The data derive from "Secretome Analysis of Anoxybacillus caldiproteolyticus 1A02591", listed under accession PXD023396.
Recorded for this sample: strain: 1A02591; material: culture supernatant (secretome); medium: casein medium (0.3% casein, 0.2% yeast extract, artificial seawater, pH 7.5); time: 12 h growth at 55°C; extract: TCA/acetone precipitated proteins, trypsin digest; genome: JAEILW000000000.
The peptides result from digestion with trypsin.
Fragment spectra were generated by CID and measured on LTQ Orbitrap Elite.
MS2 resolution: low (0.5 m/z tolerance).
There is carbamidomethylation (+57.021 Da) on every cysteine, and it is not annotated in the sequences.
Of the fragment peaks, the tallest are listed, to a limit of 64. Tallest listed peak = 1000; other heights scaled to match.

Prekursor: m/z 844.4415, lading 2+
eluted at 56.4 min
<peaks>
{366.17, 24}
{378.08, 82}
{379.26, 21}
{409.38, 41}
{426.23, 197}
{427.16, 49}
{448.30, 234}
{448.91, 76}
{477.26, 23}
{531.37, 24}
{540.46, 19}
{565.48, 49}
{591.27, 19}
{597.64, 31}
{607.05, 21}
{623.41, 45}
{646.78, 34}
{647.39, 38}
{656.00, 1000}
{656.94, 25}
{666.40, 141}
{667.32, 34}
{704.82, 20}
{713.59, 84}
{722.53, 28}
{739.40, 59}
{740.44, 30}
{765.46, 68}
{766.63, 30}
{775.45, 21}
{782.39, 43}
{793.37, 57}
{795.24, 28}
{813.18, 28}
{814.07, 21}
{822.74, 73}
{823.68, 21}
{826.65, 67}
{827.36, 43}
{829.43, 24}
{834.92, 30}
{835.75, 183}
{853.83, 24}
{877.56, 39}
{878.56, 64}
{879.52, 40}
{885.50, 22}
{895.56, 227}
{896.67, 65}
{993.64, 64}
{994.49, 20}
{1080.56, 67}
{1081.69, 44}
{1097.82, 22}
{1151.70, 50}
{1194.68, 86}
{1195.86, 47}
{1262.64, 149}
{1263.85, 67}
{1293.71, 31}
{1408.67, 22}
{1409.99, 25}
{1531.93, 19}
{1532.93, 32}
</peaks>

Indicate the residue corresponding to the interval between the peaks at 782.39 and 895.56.
The residue mass of leucine or isoleucine (L/I) is 113.08, which matches the gap of 113.17.

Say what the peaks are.
m/z 426.23: y4
m/z 782.39: y7
m/z 895.56: y8
m/z 448.30: y8²⁺
m/z 656.00: y12²⁺
m/z 713.59: y13²⁺
m/z 378.08: b3
m/z 477.26: b4
m/z 591.27: b5
m/z 793.37: b7
m/z 1262.64: b11
m/z 666.40: y6-NH3
m/z 765.46: y7-NH3
m/z 877.56: y8-H2O
m/z 878.56: y8-NH3
m/z 993.64: y9-NH3
m/z 1080.56: y10-NH3
m/z 1194.68: y11-NH3
m/z 1293.71: y12-NH3
m/z 1408.67: y13-NH3
m/z 775.45: b7-H2O
m/z 835.75: prec-H2O²⁺
m/z 379.26: b3 iso1
m/z 427.16: y4 iso1
m/z 667.32: y6-NH3 iso1
m/z 766.63: y7-NH3 iso1
m/z 879.52: y8-NH3 iso1
m/z 896.67: y8 iso1
m/z 994.49: y9-NH3 iso1
m/z 1081.69: y10-NH3 iso1
m/z 1195.86: y11-NH3 iso1

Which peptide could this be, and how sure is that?
VYDVNSDLVTRPGPR
Estimated probability: 0.99
Close rivals: none close

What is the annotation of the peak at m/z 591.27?
The ion at m/z 591.27 is b5, corresponding to the first 5 residues (VYDVN), charge 1+.

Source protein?
Iron complex transport system substrate-binding protein (HNR31_000026, A0A7V9Z3A2), residues 292 to 306.

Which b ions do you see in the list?
b3, b4, b5, b7 and b11.